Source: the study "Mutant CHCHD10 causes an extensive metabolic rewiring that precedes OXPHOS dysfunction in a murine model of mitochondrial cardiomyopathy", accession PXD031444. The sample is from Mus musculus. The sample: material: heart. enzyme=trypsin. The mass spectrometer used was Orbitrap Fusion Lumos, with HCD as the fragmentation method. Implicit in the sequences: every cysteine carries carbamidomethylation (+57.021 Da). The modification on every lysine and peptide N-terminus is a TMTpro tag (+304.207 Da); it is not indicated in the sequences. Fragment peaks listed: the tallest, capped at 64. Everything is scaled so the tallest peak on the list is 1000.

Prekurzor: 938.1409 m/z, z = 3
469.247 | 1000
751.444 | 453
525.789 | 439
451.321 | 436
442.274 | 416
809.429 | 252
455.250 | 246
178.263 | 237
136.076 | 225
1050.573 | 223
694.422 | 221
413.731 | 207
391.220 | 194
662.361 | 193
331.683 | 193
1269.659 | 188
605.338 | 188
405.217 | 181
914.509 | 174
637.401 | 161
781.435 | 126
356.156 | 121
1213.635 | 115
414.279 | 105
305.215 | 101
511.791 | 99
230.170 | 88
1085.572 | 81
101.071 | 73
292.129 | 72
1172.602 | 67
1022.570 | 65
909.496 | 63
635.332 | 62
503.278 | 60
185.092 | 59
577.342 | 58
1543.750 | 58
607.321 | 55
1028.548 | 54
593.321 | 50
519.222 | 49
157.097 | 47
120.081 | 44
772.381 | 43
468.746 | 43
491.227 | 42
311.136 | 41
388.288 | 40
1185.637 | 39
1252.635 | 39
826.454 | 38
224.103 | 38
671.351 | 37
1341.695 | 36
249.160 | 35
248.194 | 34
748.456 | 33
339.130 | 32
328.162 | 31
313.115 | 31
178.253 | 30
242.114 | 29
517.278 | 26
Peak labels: b5 2+ at 469.247, y4 at 751.444, b6 2+ at 525.789, y1 at 451.321, b1 at 442.274, b4 at 809.429, Imm-Y at 136.076, b6 at 1050.573, y3 at 694.422, b3 at 662.361, b3 2+ at 331.683, y9 at 1269.659, b2 at 605.338, b4 2+ at 405.217, y5 at 914.509, y2 at 637.401, a4 at 781.435, PSGN internal at 356.156, b7 at 1213.635, a1 at 414.279, intact tag at 305.215, y7 at 1085.572, Imm-Q at 101.071, YQ internal at 292.129, y8 at 1172.602, a6 at 1022.570, y9 2+ at 635.332, PS internal at 185.092, a2 at 577.342, b10 at 1543.750, b7 2+ at 607.321, y6 at 1028.548, PSGNY internal at 519.222, PS-CO internal at 157.097, Imm-F at 120.081, b10 2+ at 772.381, a7 at 1185.637, y9-NH3 at 1252.635, PSG-H2O internal at 224.103, b8 2+ at 671.351, b8 at 1341.695, PSG internal at 242.114, b6-NH3 2+ at 517.278
Sequence: HYGFQLYQSDPSGNYGGWK
Confidence: firm, 99%
Modifications: only the fixed ones | Calculated mass: 2811.3902 Da | Precursor mass error: +3.8 ppm | Explained intensity: 80% | Protein match: Proteasome subunit alpha type-4 (Psma4, Q9R1P0) | Position in protein: 142-160 | Protein's organism: Mus musculus | Residues whose order the peaks leave open: S9-D10